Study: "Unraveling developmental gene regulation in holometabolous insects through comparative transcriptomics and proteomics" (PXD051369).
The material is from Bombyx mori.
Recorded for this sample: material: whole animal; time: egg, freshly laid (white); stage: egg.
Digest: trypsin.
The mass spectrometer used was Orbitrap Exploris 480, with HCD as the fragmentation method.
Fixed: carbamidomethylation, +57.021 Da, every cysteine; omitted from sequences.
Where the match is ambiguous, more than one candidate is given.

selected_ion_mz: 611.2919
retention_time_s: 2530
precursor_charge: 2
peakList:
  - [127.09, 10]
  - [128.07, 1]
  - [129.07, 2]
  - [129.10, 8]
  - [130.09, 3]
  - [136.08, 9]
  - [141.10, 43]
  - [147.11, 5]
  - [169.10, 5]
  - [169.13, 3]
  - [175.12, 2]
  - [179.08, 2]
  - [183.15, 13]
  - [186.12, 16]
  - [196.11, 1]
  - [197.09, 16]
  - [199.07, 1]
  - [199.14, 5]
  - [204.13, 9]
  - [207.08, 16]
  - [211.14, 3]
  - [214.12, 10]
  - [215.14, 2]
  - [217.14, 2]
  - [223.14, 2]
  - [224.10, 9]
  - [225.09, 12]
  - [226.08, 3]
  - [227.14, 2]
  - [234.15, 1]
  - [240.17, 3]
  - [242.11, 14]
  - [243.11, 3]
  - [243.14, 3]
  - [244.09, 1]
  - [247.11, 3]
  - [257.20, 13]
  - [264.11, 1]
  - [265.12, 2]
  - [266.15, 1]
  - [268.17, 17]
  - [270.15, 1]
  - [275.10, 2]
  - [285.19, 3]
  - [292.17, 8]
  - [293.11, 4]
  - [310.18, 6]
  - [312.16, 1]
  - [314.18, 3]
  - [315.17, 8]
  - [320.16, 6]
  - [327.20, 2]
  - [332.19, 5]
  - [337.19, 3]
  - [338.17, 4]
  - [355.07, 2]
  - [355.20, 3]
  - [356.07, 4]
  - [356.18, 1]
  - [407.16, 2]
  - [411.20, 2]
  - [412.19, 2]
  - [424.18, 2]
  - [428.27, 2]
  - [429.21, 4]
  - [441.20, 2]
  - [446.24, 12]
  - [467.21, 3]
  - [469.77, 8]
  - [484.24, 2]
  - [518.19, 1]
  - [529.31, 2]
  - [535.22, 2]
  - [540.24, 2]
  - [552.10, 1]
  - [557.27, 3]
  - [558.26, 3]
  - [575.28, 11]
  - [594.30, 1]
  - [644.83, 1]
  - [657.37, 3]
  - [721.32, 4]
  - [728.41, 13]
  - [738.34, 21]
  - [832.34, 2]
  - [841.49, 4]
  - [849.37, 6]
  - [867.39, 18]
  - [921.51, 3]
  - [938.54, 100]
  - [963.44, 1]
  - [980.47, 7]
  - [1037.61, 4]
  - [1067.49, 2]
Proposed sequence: [Delta:H(2)C(2)]-QSLEYENQGK [0.85]
Mods: an acetaldehyde adduct on the N-terminus
Precursor error: +1.6 ppm
Bond coverage: 8 of 9
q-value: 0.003
Observed mass: 1220.569 Da
Labelled peaks: 147.11 (y1 +K), 204.13 (y2 +G), 332.19 (y3 +Q), 446.24 (y4 +N), 575.28 (y5 +E), 738.34 (y6 +Y), 867.39 (y7 +E), 980.47 (y8 +L), 242.11 (b2 +[Delta:H(2)C(2)]-QS), 355.20 (b3 +L), 484.24 (b4 +E), 129.10 (y1-H2O), 130.09 (y1-NH3), 186.12 (y2-H2O), 314.18 (y3-H2O), 315.17 (y3-NH3), 429.21 (y4-NH3), 557.27 (y5-H2O), 721.32 (y6-NH3), 849.37 (y7-H2O), 963.44 (y8-NH3), 224.10 (b2-H2O), 225.09 (b2-NH3), 337.19 (b3-H2O), 338.17 (b3-NH3), 467.21 (b4-NH3), 127.09 (a1), 214.12 (a2), 327.20 (a3), 407.16 (int. YEN), 535.22 (int. YENQ), 136.08 (immonium Y)